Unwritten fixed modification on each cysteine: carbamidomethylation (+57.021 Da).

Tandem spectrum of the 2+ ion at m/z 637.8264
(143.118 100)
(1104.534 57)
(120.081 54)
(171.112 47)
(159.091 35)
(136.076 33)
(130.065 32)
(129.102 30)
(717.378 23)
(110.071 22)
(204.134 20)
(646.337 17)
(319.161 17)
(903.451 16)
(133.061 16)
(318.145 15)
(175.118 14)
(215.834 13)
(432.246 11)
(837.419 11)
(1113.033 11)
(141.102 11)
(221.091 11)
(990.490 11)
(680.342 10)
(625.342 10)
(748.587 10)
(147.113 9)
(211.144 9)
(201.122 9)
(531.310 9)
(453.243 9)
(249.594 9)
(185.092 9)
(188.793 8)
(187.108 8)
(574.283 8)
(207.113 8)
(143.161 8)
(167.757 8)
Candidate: AVGGSWADVLDGK (prob. 90%)
Mods: none; Precursor mass error: +6.3 ppm; Share of listed intensity explained: 53%; Bonds covered: 10 of 12; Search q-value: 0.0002; From protein: Putative S-adenosyl-L-methionine-dependent methyltransferase Rv0281 (Rv0281, P9WFI9); Residues: 47-59; Order not fixed by the main ion series: A1-V2
Explained peaks: 129.102 y1-H2O, 143.118 a2, 147.113 y1, 159.091 immonium W, 171.112 b2, 187.108 y2-NH3, 204.134 y2, 319.161 y3, 432.246 y4, 531.310 y5, 646.337 y6, 717.378 y7, 903.451 y8, 990.490 y9, 1104.534 y11

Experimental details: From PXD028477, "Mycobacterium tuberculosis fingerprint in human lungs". Species in the dataset: Homo sapiens and Mycobacterium tuberculosis H37Rv. Cleavage enzyme: trypsin. Recorded on Q Exactive HF-X.